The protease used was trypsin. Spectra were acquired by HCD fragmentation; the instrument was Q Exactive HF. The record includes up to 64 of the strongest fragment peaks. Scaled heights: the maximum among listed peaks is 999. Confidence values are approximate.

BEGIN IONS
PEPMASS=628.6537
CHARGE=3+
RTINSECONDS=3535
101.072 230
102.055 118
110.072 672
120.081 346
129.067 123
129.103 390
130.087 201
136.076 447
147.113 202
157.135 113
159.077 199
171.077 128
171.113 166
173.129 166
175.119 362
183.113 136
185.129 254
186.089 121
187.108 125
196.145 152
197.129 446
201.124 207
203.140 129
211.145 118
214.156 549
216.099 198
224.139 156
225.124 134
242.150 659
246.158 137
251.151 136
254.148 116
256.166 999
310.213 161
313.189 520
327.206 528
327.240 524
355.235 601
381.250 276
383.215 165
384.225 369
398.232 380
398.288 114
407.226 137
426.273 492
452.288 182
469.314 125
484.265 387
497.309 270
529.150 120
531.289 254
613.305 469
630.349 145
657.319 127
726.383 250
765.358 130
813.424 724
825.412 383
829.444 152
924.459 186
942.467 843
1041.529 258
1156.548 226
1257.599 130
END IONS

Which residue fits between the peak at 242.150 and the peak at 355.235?
Delta = 113.085; match: leucine or isoleucine (L/I) (residue mass 113.084).

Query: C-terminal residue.
R, that is, arginine.

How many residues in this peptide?
It has 17 residues.

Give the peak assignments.
ion	m/z
a1	101.07
imm. E	102.06
imm. H	110.07
internal SA	159.08
internal IS-CO	173.13
y1	175.12
internal IS-H2O	183.11
internal AN	186.09
internal IS	201.12
a2	214.16
internal NT	216.10
b2-H2O	224.14
b2-NH3	225.12
b2	242.15
y2	246.16
a3	327.24
b3	355.24
y3	383.22
y4	484.27
y5	613.31
y6	726.38
y14^2	765.36
y7	813.42
b8-H2O	825.41
y8-H2O	924.46
y8	942.47
y9	1041.53
y10	1156.55
y11	1257.60

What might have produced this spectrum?
QLISANTDVESLETHAR
Estimated confidence: 99%

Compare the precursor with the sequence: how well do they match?
The calculated m/z equals 628.6534; accordingly, the error equals +0.4 ppm.